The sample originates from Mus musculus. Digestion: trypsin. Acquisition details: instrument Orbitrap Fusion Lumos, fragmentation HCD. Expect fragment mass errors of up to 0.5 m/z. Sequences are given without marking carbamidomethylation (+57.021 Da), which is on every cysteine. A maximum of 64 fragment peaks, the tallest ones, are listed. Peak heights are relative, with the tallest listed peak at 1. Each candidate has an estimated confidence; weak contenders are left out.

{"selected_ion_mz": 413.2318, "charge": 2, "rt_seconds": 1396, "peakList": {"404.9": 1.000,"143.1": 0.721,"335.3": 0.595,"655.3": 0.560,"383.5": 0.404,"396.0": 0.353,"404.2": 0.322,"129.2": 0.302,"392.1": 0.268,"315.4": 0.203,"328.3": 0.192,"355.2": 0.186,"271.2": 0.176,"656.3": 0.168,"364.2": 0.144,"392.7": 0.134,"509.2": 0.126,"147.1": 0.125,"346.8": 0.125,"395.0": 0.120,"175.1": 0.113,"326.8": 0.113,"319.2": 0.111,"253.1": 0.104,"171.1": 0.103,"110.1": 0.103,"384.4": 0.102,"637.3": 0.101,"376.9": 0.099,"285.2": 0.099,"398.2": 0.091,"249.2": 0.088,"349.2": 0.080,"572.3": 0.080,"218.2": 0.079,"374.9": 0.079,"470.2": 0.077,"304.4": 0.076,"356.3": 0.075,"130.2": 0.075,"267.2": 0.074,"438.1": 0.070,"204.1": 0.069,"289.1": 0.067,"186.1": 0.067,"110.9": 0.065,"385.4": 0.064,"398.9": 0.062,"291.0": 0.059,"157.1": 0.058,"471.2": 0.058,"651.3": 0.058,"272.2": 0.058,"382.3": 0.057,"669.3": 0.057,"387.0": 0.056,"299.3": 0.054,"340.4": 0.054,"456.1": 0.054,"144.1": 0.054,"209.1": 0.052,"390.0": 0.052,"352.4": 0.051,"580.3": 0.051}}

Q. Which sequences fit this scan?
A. GIGKDHAK, very high, 99%

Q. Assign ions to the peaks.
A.
- y1, 147.1
- y2, 218.2
- y3, 355.2
- y4, 470.2
- y6, 655.3
- b2, 171.1
- y1-H2O, 129.2
- y6-H2O, 637.3
- a2, 143.1
- y6^2+ or a4, 328.3
- precursor-H2O^2+, 404.2
- H immonium, 110.1
- y6 13C, 656.3